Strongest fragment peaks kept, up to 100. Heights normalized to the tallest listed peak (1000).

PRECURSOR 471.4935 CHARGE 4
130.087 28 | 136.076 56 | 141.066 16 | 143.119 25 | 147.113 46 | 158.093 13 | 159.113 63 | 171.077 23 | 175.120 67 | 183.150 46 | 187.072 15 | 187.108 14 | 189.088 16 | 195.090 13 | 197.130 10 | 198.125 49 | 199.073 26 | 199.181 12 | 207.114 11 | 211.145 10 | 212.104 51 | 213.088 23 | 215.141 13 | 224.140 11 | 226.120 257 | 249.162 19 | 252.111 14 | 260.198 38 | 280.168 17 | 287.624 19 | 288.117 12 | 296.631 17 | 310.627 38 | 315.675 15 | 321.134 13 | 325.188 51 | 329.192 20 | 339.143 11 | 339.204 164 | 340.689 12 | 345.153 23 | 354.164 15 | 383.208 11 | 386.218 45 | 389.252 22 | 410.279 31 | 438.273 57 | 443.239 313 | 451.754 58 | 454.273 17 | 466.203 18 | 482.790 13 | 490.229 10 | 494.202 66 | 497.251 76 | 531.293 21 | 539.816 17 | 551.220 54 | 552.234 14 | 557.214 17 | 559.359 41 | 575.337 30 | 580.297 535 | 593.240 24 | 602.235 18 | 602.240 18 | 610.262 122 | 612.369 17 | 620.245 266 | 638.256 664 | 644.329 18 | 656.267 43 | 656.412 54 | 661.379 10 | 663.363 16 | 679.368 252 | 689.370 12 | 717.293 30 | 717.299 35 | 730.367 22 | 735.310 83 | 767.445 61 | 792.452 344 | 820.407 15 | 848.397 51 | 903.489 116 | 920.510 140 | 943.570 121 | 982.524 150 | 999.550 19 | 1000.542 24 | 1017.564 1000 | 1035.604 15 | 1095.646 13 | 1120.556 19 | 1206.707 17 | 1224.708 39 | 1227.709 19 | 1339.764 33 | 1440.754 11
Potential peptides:
- ESTGHGSPLPQLVHGGPGR (firm)
Molecular formula: C80H127N27O26
Calculated monoisotopic mass: 1881.9446 Da
Mass error: +0.2 ppm
Backbone bonds with an ion: 10 of 18
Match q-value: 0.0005
Neutral mass: 1881.945 Da
Labelled peaks: 175.120 (y1+), 329.192 (y3+), 386.218 (y4+), 443.239 (y5+), 580.297 (y6+), 679.368 (y7+), 792.452 (y8+), 920.510 (y9+), 1017.564 (y10+), 1227.709 (y12+), 656.267 (b7+), 158.093 (y1-NH3+), 903.489 (y9-NH3+), 1000.542 (y10-NH3+), 199.073 (b2-H2O+), 494.202 (b5-H2O+), 551.220 (b6-H2O+), 638.256 (b7-H2O+), 735.310 (b8-H2O+), 848.397 (b9-H2O+), 189.088 (a2+), 183.150 (internal-PL-CO), 195.090 (internal-GH), 198.125 (internal-PQ-CO), 211.145 (internal-PL), 212.104 (internal-GGP), 226.120 (internal-PQ), 252.111 (internal-GHG), 339.143 (internal-GHGS), 339.204 (internal-LPQ), 438.273 (internal-PQLV), 575.337 (internal-PQLVH)

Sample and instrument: Species sampled: Enterobacter cloacae. Sample details: strain: ATCC 23355; material: cell lysate; extract: streptavidin enrichment of click-labelled proteins. Enzymatic digestion was performed using trypsin. Spectrometer: Q Exactive Plus. Where isotope peaks gave a fragment's charge, it was converted to its singly charged m/z.